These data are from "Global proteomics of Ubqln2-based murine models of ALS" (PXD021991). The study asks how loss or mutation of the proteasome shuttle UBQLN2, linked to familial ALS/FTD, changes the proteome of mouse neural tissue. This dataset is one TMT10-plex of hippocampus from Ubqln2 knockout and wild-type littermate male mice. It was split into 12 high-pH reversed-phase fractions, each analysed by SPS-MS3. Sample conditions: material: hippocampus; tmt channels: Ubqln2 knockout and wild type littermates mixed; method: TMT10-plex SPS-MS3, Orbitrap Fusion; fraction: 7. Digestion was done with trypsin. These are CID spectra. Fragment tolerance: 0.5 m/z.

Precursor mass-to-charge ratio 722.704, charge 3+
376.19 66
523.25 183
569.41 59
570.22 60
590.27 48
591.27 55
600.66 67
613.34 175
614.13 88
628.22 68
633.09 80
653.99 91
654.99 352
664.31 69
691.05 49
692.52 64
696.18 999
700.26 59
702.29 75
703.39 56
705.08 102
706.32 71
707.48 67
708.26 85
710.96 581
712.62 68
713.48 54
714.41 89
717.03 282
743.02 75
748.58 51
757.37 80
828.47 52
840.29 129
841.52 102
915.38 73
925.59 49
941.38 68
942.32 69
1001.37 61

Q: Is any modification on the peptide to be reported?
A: Yes, the peptide bears a TMT 6/10/11-plex tag on the N-terminus and a TMT 6/10/11-plex tag on K14.

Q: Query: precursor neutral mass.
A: Applying (m/z − 1.00728) × 3 yields 2165.090 Da.

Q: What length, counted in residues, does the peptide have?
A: Number of residues: 14.

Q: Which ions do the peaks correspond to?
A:
y1+: 376.19
y2+: 523.25
b9++: 613.34
b10-H2O++: 654.99
y4+: 840.29
y13++: 925.59
y5+: 941.38
b7+: 1001.37

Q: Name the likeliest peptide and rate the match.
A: (+229.16)-SPLEEESHSTWMFK(+229.16) - 0.99